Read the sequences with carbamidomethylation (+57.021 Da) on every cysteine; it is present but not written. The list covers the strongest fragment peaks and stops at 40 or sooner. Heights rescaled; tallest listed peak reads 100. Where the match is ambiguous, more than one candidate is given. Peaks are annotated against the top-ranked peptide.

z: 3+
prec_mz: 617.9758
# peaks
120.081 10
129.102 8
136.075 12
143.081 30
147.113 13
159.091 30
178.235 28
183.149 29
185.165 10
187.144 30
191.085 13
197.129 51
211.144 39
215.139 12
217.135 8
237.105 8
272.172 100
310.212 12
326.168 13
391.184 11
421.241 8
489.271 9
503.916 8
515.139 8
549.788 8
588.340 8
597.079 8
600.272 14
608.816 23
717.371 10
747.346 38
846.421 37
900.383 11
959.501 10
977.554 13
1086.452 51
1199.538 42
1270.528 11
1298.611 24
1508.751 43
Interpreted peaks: 147.113 y1 +K; 391.184 y3 +DE; 900.383 y7; 1086.452 y9 +GE; 1199.538 y10 +L; 600.272 y10^2; 1298.611 y11 +V; 1508.751 y13 +PL; 215.139 b2 +IT; 129.102 y1-18; 197.129 b2-18; 326.168 b3-18; 187.144 a2; 183.149 PL-28 internal; 211.144 PL internal; 310.212 PLV internal; 159.091 imm(W)
Suggested sequence: ITEPLVLGEGPHW(diox)DEK (high)
Formula: C83H126N20O28; Protein's organism: Trichoplusia ni; Residues the ladder does not order: I1-T2, P4-L5, G8-E9, G10-W13, D14-E15

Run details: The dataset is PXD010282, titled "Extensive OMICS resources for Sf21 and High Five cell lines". The study's record names Spodoptera frugiperda and Trichoplusia ni. Sample conditions: strain: High Five; material: cells; extract: tryptic peptides, high pH reversed-phase prefractionated; method: MaxQuant Andromeda peak list, HCD FTMS. Protease used: trypsin. Fragments with a clear isotope pattern were recalculated as singly charged ions.